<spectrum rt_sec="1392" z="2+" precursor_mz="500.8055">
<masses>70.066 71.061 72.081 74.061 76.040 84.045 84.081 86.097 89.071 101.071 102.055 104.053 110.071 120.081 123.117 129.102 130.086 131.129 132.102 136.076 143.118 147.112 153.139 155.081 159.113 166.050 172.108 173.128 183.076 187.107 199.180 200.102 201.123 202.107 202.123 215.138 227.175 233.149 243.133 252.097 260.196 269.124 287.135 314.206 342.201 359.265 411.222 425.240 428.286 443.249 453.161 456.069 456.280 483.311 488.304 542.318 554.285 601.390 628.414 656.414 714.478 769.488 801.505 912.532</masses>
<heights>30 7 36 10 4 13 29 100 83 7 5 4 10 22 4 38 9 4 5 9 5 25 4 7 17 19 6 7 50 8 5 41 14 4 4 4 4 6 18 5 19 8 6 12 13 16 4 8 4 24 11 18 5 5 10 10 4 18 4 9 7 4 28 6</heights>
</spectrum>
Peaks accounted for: y(1)+ +K (147.112), y(2)+ +L (260.196), y(3)+ +V (359.265), y(4)+ +E (488.304), y(5)+ +L (601.390), y(6)+ +I (714.478), y(7)+ +S (801.505), b(2)+ +AQ (200.102), b(3)+ +S (287.135), y(1)-H2O+ (129.102), y(1)-NH3+ (130.086), y(8)-NH3+ (912.532), y(8)-H2O++ (456.280), b(2)-NH3+ (183.076), b(3)-H2O+ (269.124), a(2)+ (172.108), int. SI-CO (173.128), int. IL-CO (199.180), int. SI (201.123), int. LE-CO (215.138), int. IL (227.175), int. LE (243.133), int. SIL (314.206), int. LEV (342.201), int. SILE (443.249), immonium V (72.081), immonium E-H2O (84.045), immonium K-NH3 (84.081), immonium L/I (86.097), immonium Q (101.071), immonium E (102.055)
Suggested sequence: AQSILEVLK - 99%
PTMs: none | Elemental formula: C45H81N11O14 | Theoretical neutral mass: 999.5964 Da | Error: +0.0 ppm | Share of listed intensity explained: 62% | Bond coverage: 7 of 8 | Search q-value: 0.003 | Observed mass: 999.596 Da | Residues whose order the peaks leave open: A1-Q2

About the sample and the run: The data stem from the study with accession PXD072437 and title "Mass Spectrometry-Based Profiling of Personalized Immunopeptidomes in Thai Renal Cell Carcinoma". Sample origin: Homo sapiens. Sample details: material: kidney tumour tissue; clinical group: renal cell carcinoma; extract: HLA class I immunopeptides (W6/32 immunoprecipitation); fraction: 6. No protease step here; the peptides were measured undigested. The mass spectrometer used for acquisition was Q Exactive HF.